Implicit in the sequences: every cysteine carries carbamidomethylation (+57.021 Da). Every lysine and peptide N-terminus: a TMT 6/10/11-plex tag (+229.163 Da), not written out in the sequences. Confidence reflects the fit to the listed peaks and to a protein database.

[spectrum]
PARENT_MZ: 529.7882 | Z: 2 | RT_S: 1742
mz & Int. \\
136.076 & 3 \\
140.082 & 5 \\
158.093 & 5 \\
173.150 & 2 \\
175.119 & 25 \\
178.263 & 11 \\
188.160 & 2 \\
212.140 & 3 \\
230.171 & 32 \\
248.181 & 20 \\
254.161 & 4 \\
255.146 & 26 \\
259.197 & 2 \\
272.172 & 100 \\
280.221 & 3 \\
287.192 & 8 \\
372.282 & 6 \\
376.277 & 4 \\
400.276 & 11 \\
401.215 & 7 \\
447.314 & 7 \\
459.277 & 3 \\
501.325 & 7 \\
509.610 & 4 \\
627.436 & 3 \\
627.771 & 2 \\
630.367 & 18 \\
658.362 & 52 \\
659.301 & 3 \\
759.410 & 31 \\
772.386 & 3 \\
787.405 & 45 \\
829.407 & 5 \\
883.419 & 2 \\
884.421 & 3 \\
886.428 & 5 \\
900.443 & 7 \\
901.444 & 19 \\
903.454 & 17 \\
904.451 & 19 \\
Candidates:
* GLEEEPR, highly likely
Modified residues: only the fixed ones; Formula: C42[13C]4H76N11[15N]O16; Monoisotopic mass: 1057.5607 Da; Error: +1.1 ppm; Intensity explained: 72%; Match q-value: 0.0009; Neutral mass: 1057.562 Da
Interpreted peaks: {"y1": 175.119, "y2": 272.172, "y3": 401.215, "y5": 659.301, "y6": 772.386, "b1": 287.192, "b2": 400.276, "b4": 658.362, "b5": 787.405, "y1-17": 158.093, "y2-18": 254.161, "y2-17": 255.146, "a1": 259.197, "a2": 372.282, "a3": 501.325, "a4": 630.367, "a5": 759.410, "whole tag": 230.171}

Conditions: organism=Cricetulus griseus. Experimental condition: tmt channels: CHO-K1-IgG cells, CHL-YN-IgG cells, lung tissue (triplicates); fraction: 24. Proteins were subjected to digestion with trypsin. The measurements used Orbitrap Fusion Lumos as the mass spectrometer and HCD for fragmentation.